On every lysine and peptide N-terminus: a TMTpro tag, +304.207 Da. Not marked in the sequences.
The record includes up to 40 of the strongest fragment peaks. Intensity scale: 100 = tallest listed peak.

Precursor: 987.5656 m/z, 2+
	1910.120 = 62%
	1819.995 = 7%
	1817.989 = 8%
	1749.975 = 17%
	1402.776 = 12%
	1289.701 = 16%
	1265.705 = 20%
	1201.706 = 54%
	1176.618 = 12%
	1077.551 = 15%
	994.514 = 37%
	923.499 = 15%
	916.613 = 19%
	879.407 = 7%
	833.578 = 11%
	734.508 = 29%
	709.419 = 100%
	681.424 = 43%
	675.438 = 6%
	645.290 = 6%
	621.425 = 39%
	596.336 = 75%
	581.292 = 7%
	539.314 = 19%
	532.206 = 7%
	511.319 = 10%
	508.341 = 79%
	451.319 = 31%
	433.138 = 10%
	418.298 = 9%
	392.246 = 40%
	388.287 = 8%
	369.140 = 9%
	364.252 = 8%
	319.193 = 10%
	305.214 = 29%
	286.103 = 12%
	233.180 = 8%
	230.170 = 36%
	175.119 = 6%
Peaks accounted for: {"y1": 451.319, "y2": 508.341, "y3": 621.425, "y4": 734.508, "y5": 833.578, "y9": 1265.705, "b1": 392.246, "b2": 539.314, "b3": 596.336, "b4": 709.419, "b7": 994.514, "y6-CH4SO": 916.613, "y9-CH4SO": 1201.706, "b8-CH4SO": 1077.551, "b9-CH4SO": 1176.618, "b10-CH4SO": 1289.701, "a1": 364.252, "a2": 511.319, "a4": 681.424, "int P(+15.99)GD": 286.103, "int P(+15.99)GDM(+15.99)": 433.138, "int P(+15.99)GDM(+15.99)V": 532.206, "int P(+15.99)GDM(+15.99)VL": 645.290, "tag ion": 305.214}
Peptide call: SFGLP(+15.99)GDM(+15.99)VLLGK (70%)

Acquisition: The sample analysed here came from Mus musculus. Conditions of this sample: strain: C57BL/6J; genotype: wild type; mixed in run: ages 6, 15, 24 and 30 months. The digestion used trypsin. The instrument used was Orbitrap Fusion Lumos.